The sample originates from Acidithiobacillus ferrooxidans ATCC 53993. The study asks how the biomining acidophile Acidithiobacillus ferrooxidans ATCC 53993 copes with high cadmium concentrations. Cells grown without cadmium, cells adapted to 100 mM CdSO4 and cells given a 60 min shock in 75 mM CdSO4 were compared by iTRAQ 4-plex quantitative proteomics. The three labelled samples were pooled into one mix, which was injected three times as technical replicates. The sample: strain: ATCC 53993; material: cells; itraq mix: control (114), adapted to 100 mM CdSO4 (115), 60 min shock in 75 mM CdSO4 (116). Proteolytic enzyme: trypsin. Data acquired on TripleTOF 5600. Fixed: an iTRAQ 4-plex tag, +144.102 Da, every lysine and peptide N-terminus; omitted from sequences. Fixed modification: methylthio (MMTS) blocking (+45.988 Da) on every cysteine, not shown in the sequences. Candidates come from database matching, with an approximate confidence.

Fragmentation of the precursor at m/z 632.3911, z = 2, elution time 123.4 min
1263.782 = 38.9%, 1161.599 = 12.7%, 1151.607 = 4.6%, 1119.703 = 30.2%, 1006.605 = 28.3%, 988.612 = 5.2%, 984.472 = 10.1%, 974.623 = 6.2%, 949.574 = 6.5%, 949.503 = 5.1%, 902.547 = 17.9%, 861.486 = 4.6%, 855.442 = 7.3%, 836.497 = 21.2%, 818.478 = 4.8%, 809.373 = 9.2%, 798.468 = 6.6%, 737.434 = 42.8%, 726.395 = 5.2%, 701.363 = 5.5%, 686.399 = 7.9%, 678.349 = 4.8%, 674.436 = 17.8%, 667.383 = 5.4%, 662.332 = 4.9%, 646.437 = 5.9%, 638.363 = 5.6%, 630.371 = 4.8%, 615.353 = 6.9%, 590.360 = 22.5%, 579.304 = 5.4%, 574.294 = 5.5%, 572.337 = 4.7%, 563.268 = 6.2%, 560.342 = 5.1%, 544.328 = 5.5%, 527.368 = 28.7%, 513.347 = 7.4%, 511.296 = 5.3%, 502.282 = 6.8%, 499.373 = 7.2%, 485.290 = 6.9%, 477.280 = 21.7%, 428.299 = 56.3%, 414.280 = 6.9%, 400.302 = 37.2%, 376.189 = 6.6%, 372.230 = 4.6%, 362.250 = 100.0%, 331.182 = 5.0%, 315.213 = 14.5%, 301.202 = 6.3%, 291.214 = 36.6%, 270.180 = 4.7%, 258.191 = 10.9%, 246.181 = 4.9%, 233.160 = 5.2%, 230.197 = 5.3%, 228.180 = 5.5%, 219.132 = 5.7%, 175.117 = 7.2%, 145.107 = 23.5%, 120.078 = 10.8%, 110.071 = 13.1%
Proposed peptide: LGLVFLDAK
Confidence in the match: 0.99
Share of listed intensity explained: 67%
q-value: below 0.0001
Fragment assignments: 291.214 [y1], 362.250 [y2], 477.280 [y3], 590.360 [y4], 737.434 [y5], 836.497 [y6], 949.574 [y7], 1006.605 [y8], 258.191 [b1], 315.213 [b2], 428.299 [b3], 527.368 [b4], 674.436 [b5], 902.547 [b7], 818.478 [y6-H2O], 230.197 [a1], 400.302 [a3], 499.373 [a4], 646.437 [a5], 1263.782 [precursor], 270.180 [int GLV], 376.189 [int FLD], 120.078 [immonium F], 145.107 [cleaved tag]